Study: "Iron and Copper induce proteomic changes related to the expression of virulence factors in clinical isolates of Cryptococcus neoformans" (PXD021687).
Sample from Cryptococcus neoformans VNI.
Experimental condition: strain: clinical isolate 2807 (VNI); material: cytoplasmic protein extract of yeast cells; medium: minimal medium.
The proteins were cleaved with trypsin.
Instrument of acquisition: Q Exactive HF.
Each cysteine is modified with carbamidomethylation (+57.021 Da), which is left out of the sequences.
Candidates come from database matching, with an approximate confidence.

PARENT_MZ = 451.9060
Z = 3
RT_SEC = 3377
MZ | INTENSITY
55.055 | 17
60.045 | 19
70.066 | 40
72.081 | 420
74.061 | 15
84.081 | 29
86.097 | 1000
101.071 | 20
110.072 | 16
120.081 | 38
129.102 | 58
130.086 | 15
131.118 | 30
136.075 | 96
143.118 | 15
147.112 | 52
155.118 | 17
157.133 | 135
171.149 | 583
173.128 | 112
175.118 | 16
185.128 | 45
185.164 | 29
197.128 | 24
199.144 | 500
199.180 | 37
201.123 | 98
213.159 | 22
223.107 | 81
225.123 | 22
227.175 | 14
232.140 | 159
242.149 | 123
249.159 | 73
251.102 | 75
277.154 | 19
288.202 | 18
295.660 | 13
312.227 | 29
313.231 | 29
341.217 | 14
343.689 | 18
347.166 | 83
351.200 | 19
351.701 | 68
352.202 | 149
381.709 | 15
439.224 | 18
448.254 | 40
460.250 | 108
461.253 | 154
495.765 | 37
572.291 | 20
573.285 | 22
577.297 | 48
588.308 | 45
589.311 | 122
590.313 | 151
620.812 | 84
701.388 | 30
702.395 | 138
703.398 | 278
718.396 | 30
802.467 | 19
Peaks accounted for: 147.112 [y1 +K] | 74.061 [y1(2+)] | 351.200 [y3 +GF] | 448.254 [y4 +P] | 381.709 [y7(2+) +GEK] | 439.224 [y8(2+) +D] | 495.765 [y9(2+) +L] | 577.297 [y10(2+) +Y] | 620.812 [y11(2+) +S] | 201.123 [b2 +LS] | 129.102 [y1-H2O] | 130.086 [y1-NH3] | 277.154 [y2-NH3] | 173.128 [a2] | 60.045 [S immonium] | 70.066 [P immonium] | 84.081 [K-NH3 immonium] | 86.097 [L/I immonium] | 120.081 [F immonium] | 136.075 [Y immonium]
Assignment: LSYLDGEKPGFK - very strong, 99%
Formula: C63H96N14O19
Mass error: -1.1 ppm
Intensity explained: 32%
Bond coverage: 8 of 11
From protein: Nucleosome assembly protein 1-like 1 (CNAG_02091, J9VML6)
Organism: Cryptococcus neoformans
Neutral mass: 1352.696 Da
Residues the ladder does not order: G6-K8, G10-F11